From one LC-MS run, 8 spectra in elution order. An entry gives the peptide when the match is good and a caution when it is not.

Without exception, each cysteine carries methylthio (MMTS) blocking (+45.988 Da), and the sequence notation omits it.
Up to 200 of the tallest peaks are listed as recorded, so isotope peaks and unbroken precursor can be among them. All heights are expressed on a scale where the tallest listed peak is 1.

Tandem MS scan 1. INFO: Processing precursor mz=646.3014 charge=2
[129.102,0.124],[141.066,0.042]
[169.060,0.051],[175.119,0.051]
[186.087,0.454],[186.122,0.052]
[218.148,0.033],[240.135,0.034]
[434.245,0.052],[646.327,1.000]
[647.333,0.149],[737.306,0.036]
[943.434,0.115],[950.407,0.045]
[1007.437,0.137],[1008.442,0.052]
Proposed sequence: ANVGNVQ[+0.9840]QM[+15.9949]DAK, 35%; or ANVGNVQQ[+0.9840]M[+15.9949]DAK, 30%; or ANVGN[+0.9840]VQQM[+15.9949]DAK, 20%
Too few site-determining ions to place the modification firmly.
Taxon: Saccharomyces cerevisiae
Assignments for the first candidate: 186.087 [b2] | 1007.437 [y9] | 129.102 [y1-H2O] | 943.434 [y9-CH4SO] | 1008.442 [y9 13C] | 169.060 [b2-NH3] | 950.407 [y8] | 737.306 [y6] | 218.148 [y2]

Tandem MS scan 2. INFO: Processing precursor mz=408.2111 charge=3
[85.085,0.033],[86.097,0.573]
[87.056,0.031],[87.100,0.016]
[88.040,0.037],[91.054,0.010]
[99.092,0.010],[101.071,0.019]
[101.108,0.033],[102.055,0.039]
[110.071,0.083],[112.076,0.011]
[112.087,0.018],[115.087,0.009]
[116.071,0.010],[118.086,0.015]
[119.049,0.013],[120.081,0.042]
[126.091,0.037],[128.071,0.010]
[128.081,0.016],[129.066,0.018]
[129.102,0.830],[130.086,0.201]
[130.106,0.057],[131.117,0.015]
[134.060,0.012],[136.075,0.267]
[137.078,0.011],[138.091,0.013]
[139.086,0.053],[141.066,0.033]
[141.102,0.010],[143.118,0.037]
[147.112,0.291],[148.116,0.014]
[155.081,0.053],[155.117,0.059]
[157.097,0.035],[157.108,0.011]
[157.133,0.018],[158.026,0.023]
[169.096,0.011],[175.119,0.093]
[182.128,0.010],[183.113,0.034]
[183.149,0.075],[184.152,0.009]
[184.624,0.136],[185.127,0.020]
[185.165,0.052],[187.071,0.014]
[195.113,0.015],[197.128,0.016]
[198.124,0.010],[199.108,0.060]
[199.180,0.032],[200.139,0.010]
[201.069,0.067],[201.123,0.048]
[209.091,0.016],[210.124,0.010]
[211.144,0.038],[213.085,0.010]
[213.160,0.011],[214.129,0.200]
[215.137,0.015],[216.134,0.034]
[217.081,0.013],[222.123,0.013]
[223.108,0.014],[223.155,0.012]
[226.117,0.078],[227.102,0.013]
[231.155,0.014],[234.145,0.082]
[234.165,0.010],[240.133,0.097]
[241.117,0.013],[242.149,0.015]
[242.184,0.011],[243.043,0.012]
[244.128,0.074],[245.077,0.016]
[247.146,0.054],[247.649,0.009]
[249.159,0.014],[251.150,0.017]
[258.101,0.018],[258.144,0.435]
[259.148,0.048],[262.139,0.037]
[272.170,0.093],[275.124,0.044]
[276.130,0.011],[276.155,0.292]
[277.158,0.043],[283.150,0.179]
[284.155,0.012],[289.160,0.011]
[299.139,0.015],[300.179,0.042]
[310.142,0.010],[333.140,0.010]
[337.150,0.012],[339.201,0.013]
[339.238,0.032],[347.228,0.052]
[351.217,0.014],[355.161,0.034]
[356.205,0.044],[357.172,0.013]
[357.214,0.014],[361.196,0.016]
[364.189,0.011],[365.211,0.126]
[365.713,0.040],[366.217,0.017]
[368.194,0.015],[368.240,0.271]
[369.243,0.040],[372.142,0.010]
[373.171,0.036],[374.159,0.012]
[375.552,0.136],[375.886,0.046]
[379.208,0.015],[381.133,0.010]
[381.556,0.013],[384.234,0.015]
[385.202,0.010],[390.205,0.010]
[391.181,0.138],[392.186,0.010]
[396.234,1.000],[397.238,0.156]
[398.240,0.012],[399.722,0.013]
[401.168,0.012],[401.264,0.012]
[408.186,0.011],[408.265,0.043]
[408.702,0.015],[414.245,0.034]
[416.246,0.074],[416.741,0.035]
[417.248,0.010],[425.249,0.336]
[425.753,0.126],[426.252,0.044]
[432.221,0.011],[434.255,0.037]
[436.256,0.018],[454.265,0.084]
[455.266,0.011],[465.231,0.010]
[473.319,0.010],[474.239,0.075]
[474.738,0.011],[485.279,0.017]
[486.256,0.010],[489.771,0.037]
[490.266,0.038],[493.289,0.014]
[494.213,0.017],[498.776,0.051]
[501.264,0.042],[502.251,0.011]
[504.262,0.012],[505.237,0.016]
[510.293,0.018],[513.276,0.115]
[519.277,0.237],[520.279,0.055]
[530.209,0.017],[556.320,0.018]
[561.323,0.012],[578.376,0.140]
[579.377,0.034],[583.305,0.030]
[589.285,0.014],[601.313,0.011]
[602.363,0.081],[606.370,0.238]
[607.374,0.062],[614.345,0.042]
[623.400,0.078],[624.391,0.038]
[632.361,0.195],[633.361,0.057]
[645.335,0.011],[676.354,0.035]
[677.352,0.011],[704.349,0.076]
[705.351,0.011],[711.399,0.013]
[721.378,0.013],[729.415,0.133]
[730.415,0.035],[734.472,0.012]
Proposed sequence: RGS[+79.9663]IPLKDEK, 98%
Molecular formula: C49H88N15O19P
Taxon: Saccharomyces cerevisiae
Assignments: 396.234 [b4-H3PO4] | 129.102 [y1-H2O] | 86.097 [immonium L/I] | 258.144 [y2-H2O] | 425.249 [b8-H3PO4²⁺] | 276.155 [y2] | 147.112 [y1] | 606.370 [b6-H3PO4] | 519.277 [y4] | 130.086 [y1-NH3] | 214.129 [b2] | 632.361 [y5] | 283.150 [b3-H3PO4] | 397.238 [b4-H3PO4 13C] | 391.181 [y3] | 375.552 [precursor-H3PO4³⁺] | 729.415 [y6] | 365.211 [y6²⁺] | 425.753 [b8-H3PO4²⁺ 13C] | 454.265 [int. PLKD] | 704.349 [b6] | 474.239 [b8²⁺] | 183.149 [int. IP-CO] | 244.128 [int. KD] | 607.374 [b6-H3PO4 13C] | 633.361 [y5 13C] | 130.106 [y1-H2O 13C] | 520.279 [y4 13C] | 247.146 [b5-H3PO4²⁺] | 259.148 [y2-H2O 13C] | 375.886 [precursor-H3PO4³⁺ 13C] | 356.205 [y6-H2O²⁺] | 426.252 [b8-H3PO4²⁺ 13C2] | 277.158 [y2 13C] | 501.264 [y4-H2O] | 614.345 [y5-H2O] | 365.713 [y6²⁺ 13C] | 102.055 [immonium E] | 211.144 [int. IP] | 489.771 [b9-H3PO4²⁺] | 88.040 [immonium D] | 373.171 [y3-H2O] | 676.354 [a6] | 730.415 [y6 13C] | 216.134 [int. KD-CO] | 101.108 [immonium K] | 339.238 [int. PLK] | 583.305 [int. PLKDE] | 112.087 [immonium R-NH3] | 366.217 [y6²⁺ 13C2] | 494.213 [b4] | 87.100 [immonium L/I 13C] | 245.077 [int. DE] | 493.289 [b5-H3PO4] | 148.116 [y1 13C] | 357.214 [int. LKD] | 217.081 [int. DE-CO] | 711.399 [y6-H2O] | 284.155 [b3-H3PO4 13C] | 398.240 [b4-H3PO4 13C2] | 374.159 [y3-NH3] | 734.472 [b7-H3PO4] | 455.266 [int. PLKD 13C] | 705.351 [b6 13C] | 242.184 [int. LK] | 677.352 [a6 13C] | 502.251 [y4-NH3] | 474.738 [b8²⁺ 13C] | 381.133 [b3] | 465.231 [b8-H2O²⁺] | 486.256 [int. LKDE] | 392.186 [y3 13C] | 247.649 [b5-H3PO4²⁺ 13C] | 184.152 [int. IP-CO 13C]

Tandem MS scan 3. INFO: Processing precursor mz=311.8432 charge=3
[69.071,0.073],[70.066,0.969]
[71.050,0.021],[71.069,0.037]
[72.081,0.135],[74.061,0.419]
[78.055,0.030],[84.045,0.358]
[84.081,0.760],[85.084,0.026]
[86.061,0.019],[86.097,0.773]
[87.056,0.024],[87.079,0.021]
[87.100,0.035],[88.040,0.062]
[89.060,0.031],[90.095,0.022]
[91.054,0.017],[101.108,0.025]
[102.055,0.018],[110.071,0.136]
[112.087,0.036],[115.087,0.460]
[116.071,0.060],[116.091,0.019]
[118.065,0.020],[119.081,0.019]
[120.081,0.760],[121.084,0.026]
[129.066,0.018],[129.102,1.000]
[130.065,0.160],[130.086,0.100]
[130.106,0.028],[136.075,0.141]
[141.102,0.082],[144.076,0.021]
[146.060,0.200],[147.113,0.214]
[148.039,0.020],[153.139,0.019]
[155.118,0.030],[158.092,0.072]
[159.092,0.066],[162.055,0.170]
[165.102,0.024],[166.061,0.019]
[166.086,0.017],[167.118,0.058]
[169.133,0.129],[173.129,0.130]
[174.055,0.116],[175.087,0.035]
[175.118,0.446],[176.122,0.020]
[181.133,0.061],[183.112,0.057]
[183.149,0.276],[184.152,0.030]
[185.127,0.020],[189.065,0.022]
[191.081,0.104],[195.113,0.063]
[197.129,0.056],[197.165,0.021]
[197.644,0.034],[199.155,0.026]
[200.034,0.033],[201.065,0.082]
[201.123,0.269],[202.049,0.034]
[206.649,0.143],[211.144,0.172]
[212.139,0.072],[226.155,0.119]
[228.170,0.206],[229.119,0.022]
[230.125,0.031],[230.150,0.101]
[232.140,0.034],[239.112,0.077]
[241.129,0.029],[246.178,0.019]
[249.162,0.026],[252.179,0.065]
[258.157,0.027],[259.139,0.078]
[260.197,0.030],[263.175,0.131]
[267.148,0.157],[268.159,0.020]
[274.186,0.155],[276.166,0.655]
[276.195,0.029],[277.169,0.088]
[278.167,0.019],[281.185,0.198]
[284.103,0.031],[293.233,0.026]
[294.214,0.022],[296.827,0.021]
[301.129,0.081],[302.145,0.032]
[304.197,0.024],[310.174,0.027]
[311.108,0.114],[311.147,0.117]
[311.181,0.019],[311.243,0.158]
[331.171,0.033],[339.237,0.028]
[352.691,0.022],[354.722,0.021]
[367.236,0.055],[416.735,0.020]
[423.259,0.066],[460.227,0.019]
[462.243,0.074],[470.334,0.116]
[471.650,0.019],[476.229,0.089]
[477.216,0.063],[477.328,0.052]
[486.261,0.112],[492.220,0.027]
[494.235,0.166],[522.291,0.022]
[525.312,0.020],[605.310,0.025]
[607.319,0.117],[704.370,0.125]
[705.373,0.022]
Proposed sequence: TKPLW[+31.9898]TR, 90%
Molecular formula: C42H68N12O12
Assignments: 70.066 [immonium P] | 86.097 [immonium L/I] | 84.081 [immonium K-NH3] | 276.166 [y2] | 175.118 [y1] | 74.061 [a1] | 494.235 [y3] | 704.370 [y5] | 607.319 [y4] | 230.150 [b2] | 476.229 [y3-H2O] | 277.169 [y2 13C] | 259.139 [y2-NH3] | 212.139 [b2-H2O] | 158.092 [y1-NH3] | 159.092 [immonium W] | 423.259 [b4-NH3] | 71.069 [immonium P 13C] | 112.087 [immonium R-NH3] | 87.100 [immonium L/I 13C] | 339.237 [int. KPL] | 258.157 [y2-H2O] | 310.174 [b3-NH3] | 85.084 [immonium K-NH3 13C] | 101.108 [immonium K] | 352.691 [y5²⁺] | 705.373 [y5 13C] | 416.735 [y6²⁺] | 176.122 [y1 13C]

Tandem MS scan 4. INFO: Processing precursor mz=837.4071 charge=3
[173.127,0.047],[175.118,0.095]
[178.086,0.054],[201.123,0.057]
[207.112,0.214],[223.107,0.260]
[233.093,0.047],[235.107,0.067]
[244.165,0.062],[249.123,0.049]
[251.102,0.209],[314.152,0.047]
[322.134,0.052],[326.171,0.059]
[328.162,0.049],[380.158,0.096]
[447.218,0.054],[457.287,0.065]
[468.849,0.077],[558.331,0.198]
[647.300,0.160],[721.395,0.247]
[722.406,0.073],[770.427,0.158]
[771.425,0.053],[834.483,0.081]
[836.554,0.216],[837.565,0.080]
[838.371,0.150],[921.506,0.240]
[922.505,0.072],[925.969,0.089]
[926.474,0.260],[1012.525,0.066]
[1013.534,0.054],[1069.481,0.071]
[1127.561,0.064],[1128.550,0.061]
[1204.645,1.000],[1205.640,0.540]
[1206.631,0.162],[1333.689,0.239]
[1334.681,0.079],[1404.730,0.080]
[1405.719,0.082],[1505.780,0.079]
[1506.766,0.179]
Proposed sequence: YSFSSSPTFTAEPWSIYTGRPK picked at isotope +1, 99%
Molecular formula: C117H165N27O35
Taxon: Saccharomyces cerevisiae
Assignments: 1204.645 [y10] | 1205.640 [y10 13C] | 223.107 [a2] | 926.474 [y16²⁺ 13C] | 721.395 [y6] | 921.506 [y8] | 1333.689 [y11] | 207.112 [int. SF-CO] | 251.102 [b2] | 558.331 [y5] | 647.300 [int. PTFTAE] | 380.158 [b3-H2O] | 925.969 [y16²⁺] | 834.483 [y7] | 1404.730 [y12] | 1505.780 [y13] | 1334.681 [y11 13C] | 922.505 [y8 13C] | 235.107 [int. SF] | 457.287 [y4] | 244.165 [y2] | 201.123 [int. SI] | 249.123 [int. TF] | 233.093 [b2-H2O] | 173.127 [int. SI-CO]

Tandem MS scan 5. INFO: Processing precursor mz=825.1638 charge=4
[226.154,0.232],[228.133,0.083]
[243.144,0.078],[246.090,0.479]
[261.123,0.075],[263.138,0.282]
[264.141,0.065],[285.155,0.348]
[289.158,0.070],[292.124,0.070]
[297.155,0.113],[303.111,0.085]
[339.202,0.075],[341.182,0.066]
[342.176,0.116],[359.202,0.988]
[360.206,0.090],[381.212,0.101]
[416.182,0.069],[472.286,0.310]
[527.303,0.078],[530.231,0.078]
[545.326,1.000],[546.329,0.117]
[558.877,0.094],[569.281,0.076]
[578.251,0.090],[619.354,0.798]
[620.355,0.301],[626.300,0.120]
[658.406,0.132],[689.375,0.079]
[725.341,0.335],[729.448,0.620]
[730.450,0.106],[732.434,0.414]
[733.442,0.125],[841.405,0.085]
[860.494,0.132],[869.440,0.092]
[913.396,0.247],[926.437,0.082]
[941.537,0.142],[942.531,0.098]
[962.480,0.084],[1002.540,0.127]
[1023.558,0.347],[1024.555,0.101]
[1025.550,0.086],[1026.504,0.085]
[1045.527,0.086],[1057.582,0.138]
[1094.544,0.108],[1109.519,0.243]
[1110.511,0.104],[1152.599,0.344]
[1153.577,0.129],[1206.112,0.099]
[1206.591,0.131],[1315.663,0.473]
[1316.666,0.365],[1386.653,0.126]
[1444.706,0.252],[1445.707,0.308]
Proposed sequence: NMGNLLQDPKN[+0.9840]GDLVNKEYEYQIFIPSR picked at isotope +1, 75%; or NMGNLLQDPKNGDLVN[+0.9840]KEYEYQIFIPSR picked at isotope +1, 10%; or something unlisted, 15%
Taxon: Saccharomyces cerevisiae
Assignments for the first candidate: 359.202 [y3] | 619.354 [y5] | 246.090 [b2] | 1315.663 [y10] | 732.434 [y6] | 1316.666 [y10 13C] | 285.155 [int. GNL] | 1023.558 [y8] | 1152.599 [y9] | 472.286 [y4] | 1445.707 [y11 13C] | 620.355 [y5 13C] | 1444.706 [y11] | 226.154 [int. PK] | 860.494 [y7] | 733.442 [y6 13C] | 626.300 [b6-NH3] | 342.176 [y3-NH3] | 1024.555 [y8 13C] | 1206.112 [y20²⁺] | 360.206 [y3 13C] | 1025.550 [y8 13C2] | 303.111 [b3] | 228.133 [y4-NH3²⁺] | 243.144 [int. NK] | 341.182 [int. DPK]

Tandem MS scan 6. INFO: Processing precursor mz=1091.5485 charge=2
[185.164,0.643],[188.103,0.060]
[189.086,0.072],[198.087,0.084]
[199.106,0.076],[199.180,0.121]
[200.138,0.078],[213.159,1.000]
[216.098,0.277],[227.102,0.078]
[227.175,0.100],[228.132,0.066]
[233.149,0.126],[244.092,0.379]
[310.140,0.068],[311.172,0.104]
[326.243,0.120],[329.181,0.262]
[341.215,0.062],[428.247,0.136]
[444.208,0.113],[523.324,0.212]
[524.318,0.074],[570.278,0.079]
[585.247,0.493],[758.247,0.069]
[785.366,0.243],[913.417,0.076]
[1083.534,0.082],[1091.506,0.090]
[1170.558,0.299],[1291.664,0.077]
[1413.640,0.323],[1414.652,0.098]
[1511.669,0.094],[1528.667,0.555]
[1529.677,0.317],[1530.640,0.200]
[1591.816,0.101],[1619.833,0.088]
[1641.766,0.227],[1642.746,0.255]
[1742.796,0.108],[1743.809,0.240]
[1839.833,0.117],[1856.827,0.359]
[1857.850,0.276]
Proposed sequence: VLINTLDNESGLQSINESTL + a sodium ion in place of a proton (+21.982 Da) (site open), 90%
Taxon: Saccharomyces cerevisiae
Assignments: 213.159 [b2] | 185.164 [a2] | 1528.667 [y14] | 585.247 [y5] | 244.092 [int. NE] | 1856.827 [y17] | 1413.640 [y13] | 1529.677 [y14 13C] | 1170.558 [y11] | 216.098 [int. NT] | 329.181 [int. INT] | 785.366 [y7] | 1641.766 [y15] | 523.324 [b5-H2O] | 233.149 [y2] | 199.180 [int. LI-CO] | 326.243 [b3] | 444.208 [int. NTLD] | 1742.796 [y16] | 311.172 [int. INT-H2O] | 227.175 [int. LI] | 1414.652 [y13 13C] | 198.087 [int. NT-H2O] | 1083.534 [y10] | 200.138 [int. IN-CO] | 913.417 [y8] | 189.086 [int. ST] | 228.132 [int. IN] | 341.215 [int. LIN] | 188.103 [int. NT-CO]

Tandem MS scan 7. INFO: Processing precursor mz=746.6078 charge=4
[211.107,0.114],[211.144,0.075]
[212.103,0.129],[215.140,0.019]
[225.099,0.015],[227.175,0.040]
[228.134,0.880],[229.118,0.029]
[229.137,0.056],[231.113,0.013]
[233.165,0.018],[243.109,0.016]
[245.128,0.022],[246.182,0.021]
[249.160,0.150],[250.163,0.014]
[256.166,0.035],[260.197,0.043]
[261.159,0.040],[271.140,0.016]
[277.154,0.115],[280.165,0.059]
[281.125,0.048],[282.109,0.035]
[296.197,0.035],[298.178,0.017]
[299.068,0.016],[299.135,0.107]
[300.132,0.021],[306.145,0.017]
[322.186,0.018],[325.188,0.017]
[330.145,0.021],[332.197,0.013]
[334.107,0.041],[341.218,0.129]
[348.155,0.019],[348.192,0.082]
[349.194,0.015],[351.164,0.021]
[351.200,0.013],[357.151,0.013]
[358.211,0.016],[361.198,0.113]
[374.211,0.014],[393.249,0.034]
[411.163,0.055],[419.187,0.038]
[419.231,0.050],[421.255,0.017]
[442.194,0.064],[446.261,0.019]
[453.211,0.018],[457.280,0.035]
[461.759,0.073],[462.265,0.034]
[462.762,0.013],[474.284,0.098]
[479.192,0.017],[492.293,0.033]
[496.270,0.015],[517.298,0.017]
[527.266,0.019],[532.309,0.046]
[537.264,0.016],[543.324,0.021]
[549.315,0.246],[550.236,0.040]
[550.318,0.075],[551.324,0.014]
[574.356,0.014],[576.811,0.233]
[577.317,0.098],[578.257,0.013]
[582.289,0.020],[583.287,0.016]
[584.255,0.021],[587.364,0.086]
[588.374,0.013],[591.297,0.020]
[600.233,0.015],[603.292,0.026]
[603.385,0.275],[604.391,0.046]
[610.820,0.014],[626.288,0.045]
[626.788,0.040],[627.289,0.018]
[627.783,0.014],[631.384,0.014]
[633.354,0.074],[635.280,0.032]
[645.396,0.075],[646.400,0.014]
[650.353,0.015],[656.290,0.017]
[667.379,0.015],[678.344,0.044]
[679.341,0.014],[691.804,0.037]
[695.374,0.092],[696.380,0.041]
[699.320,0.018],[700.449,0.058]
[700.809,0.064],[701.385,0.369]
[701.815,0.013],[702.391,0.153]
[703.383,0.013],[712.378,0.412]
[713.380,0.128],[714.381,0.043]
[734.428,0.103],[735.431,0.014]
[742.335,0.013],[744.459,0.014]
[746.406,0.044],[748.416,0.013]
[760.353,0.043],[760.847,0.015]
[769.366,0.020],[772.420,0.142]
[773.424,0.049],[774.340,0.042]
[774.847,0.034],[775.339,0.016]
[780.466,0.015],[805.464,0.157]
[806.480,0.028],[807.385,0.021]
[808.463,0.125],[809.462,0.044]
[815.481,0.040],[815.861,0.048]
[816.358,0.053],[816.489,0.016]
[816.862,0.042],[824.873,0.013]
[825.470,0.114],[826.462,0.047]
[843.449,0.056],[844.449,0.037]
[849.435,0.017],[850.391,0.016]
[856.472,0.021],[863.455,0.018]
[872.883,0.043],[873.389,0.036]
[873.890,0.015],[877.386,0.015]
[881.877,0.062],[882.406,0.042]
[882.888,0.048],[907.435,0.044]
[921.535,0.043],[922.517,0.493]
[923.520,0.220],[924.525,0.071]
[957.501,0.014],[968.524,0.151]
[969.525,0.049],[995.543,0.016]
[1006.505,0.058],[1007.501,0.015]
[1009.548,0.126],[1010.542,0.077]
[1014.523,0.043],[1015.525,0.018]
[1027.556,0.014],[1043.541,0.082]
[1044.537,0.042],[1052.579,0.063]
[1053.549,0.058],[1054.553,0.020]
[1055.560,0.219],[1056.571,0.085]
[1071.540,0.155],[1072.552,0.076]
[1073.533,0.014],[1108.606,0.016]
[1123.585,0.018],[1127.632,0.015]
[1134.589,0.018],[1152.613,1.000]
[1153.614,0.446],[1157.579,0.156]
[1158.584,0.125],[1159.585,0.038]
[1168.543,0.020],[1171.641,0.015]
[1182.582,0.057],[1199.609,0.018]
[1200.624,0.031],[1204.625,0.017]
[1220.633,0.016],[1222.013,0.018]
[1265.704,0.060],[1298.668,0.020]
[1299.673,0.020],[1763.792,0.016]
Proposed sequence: DLSHM[+15.9949]VGHFQTMFTNPNSPLYGAVFR picked at isotope +1, 65%; or DLSHMVGHFQTM[+15.9949]FTNPNSPLYGAVFR picked at isotope +1, 30%
Too few site-determining ions to place the modification firmly.
Taxon: Saccharomyces cerevisiae
Assignments for the first candidate: 228.134 [int. GAV] | 922.517 [y8] | 712.378 [y6] | 549.315 [y5] | 923.520 [y8 13C] | 713.380 [y6 13C] | 1009.548 [y9] | 211.107 [b2-H2O] | 825.470 [y7] | 299.135 [int. PNS] | 474.284 [y4-H2O] | 550.318 [y5 13C] | 461.759 [y8²⁺] | 924.525 [y8 13C2] | 700.809 [b12²⁺] | 881.877 [b15²⁺] | 280.165 [int. SPL-H2O] | 229.137 [int. GAV 13C] | 816.358 [b14-NH3²⁺] | 815.861 [b14-H2O²⁺] | 281.125 [int. PNS-H2O] | 626.288 [b11-H2O²⁺] | 872.883 [b15-H2O²⁺] | 714.381 [y6 13C2] | 816.862 [b14-NH3²⁺ 13C] | 774.340 [b13²⁺] | 626.788 [b11-H2O²⁺ 13C] | 550.236 [b14³⁺] | 691.804 [b12-H2O²⁺] | 873.389 [b15-H2O²⁺ 13C] | 462.265 [y8²⁺ 13C] | 774.847 [b13²⁺ 13C] | 492.293 [y4] | 635.280 [b11²⁺] | 229.118 [b2] | 1168.543 [b10] | 322.186 [y2] | 627.289 [b11-H2O²⁺ 13C2] | 699.320 [b6] | 1123.585 [y10] | 453.211 [b4] | 421.255 [y3] | 298.178 [int. SPL] | 1220.633 [y11] | 496.270 [y9-H2O²⁺] | 873.890 [b15-H2O²⁺ 13C2] | 600.233 [b5] | 551.324 [y5 13C2] | 610.820 [y11²⁺] | 824.873 [b14²⁺]

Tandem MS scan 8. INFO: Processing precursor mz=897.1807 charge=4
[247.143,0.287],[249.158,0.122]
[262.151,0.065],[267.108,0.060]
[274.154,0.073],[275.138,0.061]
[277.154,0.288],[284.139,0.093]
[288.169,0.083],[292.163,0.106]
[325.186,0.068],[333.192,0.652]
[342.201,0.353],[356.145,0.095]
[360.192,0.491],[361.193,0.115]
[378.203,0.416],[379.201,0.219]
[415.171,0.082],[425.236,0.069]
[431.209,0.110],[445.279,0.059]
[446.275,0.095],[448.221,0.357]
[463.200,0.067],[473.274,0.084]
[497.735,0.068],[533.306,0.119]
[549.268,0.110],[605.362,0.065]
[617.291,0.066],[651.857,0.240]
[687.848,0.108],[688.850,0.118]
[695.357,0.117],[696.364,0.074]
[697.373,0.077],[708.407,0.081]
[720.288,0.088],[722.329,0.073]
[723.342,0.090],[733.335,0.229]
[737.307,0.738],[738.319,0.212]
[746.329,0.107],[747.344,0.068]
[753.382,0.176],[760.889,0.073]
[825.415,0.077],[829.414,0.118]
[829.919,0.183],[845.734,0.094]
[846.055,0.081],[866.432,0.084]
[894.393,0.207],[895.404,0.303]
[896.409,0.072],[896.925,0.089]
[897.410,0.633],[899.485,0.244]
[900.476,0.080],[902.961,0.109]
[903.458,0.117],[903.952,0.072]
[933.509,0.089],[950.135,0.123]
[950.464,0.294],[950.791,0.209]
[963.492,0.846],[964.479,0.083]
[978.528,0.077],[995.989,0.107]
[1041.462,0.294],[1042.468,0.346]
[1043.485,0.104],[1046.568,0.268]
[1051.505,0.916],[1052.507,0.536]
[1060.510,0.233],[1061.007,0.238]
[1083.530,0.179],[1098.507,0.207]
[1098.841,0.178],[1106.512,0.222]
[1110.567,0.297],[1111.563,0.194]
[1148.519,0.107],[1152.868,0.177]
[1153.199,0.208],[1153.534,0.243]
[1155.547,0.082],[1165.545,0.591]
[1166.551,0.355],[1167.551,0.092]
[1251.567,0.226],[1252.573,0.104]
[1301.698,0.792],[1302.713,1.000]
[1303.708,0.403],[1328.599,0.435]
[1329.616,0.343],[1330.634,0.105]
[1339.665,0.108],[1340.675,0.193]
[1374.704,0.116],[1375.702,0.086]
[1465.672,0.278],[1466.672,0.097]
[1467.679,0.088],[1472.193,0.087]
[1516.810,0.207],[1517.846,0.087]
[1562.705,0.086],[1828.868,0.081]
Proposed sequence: KYSNEDTRPVALPWFWEHYNPEEYSLWK picked at isotope +1, 99%
Molecular formula: C170H230N40O47
Taxon: Saccharomyces cerevisiae
Assignments: 1051.505 [y8] | 737.307 [b6] | 333.192 [y2] | 1165.545 [y9] | 1052.507 [y8 13C] | 1328.599 [y10] | 1166.551 [y9 13C] | 950.464 [y22³⁺ 13C] | 1465.672 [y11] | 1153.534 [y27³⁺ 13C2] | 1061.007 [b17²⁺ 13C] | 1060.510 [b17²⁺] | 733.335 [y11²⁺] | 379.201 [b3] | 950.791 [y22³⁺ 13C2] | 1153.199 [y27³⁺ 13C] | 1098.507 [y26³⁺] | 829.919 [b14²⁺ 13C] | 1098.841 [y26³⁺ 13C] | 1152.868 [y27³⁺] | 950.135 [y22³⁺] | 533.306 [y4] | 829.414 [b14²⁺] | 903.458 [b15²⁺ 13C] | 1374.704 [b12] | 431.209 [int. PWF] | 902.961 [b15²⁺] | 687.848 [b12²⁺] | 1148.519 [y9-NH3] | 746.329 [int. PWFWE] | 995.989 [b16²⁺] | 292.163 [b2] | 1466.672 [y11 13C] | 356.145 [int. PEE] | 446.275 [y3] | 1167.551 [y9 13C2] | 896.925 [precursor⁴⁺] | 720.288 [b6-NH3] | 1467.679 [y11 13C2] | 1375.702 [b12 13C] | 415.171 [int. HYN] | 825.415 [y6] | 274.154 [b2-H2O] | 497.735 [b8²⁺] | 275.138 [b2-NH3]

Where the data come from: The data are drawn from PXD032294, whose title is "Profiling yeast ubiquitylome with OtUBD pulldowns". Taxon: Saccharomyces cerevisiae. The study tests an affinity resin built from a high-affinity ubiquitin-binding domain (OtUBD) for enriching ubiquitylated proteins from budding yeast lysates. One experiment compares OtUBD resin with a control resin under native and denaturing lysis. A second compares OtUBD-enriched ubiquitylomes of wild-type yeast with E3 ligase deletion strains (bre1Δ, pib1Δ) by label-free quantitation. Digest: trypsin. The instrument was Q Exactive.